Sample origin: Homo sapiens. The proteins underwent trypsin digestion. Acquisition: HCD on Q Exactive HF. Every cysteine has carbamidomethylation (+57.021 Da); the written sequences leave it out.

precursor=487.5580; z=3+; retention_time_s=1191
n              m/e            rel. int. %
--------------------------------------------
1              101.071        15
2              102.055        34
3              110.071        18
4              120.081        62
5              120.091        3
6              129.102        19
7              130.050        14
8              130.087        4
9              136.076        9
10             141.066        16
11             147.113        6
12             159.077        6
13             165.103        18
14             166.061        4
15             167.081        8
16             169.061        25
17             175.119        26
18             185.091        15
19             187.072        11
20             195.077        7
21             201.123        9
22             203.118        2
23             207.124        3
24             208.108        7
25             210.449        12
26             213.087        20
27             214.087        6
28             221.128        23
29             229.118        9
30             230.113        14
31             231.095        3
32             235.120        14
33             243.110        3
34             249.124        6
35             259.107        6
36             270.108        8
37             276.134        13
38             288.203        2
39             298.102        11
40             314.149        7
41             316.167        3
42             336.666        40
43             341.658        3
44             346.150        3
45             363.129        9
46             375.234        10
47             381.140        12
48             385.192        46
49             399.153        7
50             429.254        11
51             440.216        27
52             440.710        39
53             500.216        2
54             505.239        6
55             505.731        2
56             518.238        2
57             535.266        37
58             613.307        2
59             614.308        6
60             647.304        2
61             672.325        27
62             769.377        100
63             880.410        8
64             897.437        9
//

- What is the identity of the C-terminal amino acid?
  Arginine, written R.

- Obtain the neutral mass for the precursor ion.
  Neutral mass: 1459.652 Da; formula: (m/z − 1.00728) × 3.

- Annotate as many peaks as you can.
  imm. Q: 101.071
a1: 102.055
imm. H: 110.071
imm. F: 120.081
a2: 159.077
b2-H2O: 169.061
y1: 175.119
b2: 187.072
int(SI): 201.123
int(PH-CO): 207.124
int(ET-H2O): 213.087
int(TF-CO): 221.128
int(ET): 231.095
int(PH): 235.120
int(TF): 249.124
int(FQ): 276.134
y2: 288.203
b3-H2O: 298.102
y5(2+): 336.666
y3: 375.234
y6(2+): 385.192
b4-H2O: 399.153
y7-H2O(2+): 440.216
y7-NH3(2+): 440.710
y4-NH3: 518.238
y4: 535.266
y5: 672.325
y6: 769.377
y7-NH3: 880.410
y7: 897.437

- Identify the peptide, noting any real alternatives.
    EGETFQPHCSIR (0.99)

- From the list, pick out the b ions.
  b2.

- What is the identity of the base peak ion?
  The ion observed at m/z 769.377 is y6. It represents the last 6 residues (PHCSIR), charge 1+.

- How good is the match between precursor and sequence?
  Calc. m/z 487.5577, error +0.5 ppm.

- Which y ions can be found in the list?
  y1, y2, y3, y4, y5, y6 and y7.